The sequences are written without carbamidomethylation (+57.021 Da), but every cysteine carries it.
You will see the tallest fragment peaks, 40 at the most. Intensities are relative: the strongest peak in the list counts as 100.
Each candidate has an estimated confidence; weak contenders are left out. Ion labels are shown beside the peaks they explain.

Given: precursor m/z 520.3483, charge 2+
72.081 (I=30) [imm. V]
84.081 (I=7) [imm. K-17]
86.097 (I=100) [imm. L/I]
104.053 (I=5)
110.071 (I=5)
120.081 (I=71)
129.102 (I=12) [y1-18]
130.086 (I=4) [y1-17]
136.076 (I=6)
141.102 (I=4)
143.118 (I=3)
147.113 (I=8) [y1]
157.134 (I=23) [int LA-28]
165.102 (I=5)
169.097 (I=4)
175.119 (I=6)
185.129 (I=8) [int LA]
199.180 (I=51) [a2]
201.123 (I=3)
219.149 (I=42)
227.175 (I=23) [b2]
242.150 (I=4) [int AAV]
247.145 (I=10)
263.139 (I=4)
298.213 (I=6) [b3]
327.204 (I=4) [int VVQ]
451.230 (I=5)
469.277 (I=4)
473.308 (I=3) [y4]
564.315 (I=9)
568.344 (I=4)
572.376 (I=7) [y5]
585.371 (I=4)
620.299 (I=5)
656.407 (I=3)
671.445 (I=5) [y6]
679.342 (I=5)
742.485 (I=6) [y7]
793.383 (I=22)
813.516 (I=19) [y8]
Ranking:
1. LLAAVVQVVK: 99%
PTMs: none
Elemental formula: C49H90N12O12
Protein match: Hemicentin-1-like von Willebrand factor A domain-containing protein (NEMVEDRAFT_v1g207416, A7S664)

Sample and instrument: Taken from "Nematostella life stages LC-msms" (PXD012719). Sample organism: Nematostella vectensis. Cleaved with trypsin. Run on Q Exactive, fragmented with HCD.